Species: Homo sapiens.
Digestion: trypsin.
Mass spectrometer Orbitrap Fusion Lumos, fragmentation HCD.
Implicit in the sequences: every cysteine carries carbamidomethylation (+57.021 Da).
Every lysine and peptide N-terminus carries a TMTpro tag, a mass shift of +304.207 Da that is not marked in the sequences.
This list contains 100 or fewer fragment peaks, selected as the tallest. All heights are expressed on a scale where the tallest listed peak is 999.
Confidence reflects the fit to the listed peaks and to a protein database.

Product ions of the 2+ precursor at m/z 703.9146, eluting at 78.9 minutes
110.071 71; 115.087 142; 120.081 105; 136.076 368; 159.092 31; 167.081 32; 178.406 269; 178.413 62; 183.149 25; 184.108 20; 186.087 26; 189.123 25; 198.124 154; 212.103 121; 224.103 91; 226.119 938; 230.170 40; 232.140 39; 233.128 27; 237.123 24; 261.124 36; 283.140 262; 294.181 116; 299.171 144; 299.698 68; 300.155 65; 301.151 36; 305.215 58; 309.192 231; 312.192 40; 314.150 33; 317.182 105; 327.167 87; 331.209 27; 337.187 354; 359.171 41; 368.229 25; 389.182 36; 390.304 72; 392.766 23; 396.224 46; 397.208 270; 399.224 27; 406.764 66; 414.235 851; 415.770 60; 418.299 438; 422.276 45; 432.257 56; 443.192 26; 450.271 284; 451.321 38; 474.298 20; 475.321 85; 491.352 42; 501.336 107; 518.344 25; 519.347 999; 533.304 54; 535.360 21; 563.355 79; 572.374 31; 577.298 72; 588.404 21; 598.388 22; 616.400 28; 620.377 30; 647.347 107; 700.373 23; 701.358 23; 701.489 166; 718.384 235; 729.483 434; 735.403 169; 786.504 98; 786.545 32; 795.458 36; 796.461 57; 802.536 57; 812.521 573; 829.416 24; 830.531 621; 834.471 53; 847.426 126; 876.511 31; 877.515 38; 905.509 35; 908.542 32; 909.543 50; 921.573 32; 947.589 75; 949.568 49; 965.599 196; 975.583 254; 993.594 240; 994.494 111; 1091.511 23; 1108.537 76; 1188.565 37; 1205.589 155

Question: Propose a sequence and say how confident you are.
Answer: LTPITYPQGL (0.99)

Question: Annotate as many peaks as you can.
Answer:
* 136.076 = immonium Y
* 186.087 = internal QG
* 189.123 = y2
* 198.124 = internal PQ-CO
* 226.119 = internal PQ
* 233.128 = internal YP-CO
* 261.124 = internal YP
* 283.140 = internal PQG
* 294.181 = internal TPI-H2O
* 299.171 = y3-H2O
* 300.155 = y3-NH3
* 305.215 = tag ion
* 312.192 = internal TPI
* 317.182 = y3
* 389.182 = internal YPQ
* 390.304 = a1
* 396.224 = y4-H2O
* 397.208 = y4-NH3
* 414.235 = y4
* 418.299 = b1
* 491.352 = a2
* 501.336 = b2-H2O
* 519.347 = b2
* 577.298 = y5
* 588.404 = a3
* 598.388 = b3-H2O
* 616.400 = b3
* 701.489 = a4
* 729.483 = b4
* 802.536 = a5
* 812.521 = b5-H2O
* 830.531 = b5
* 965.599 = a6
* 975.583 = b6-H2O
* 993.594 = b6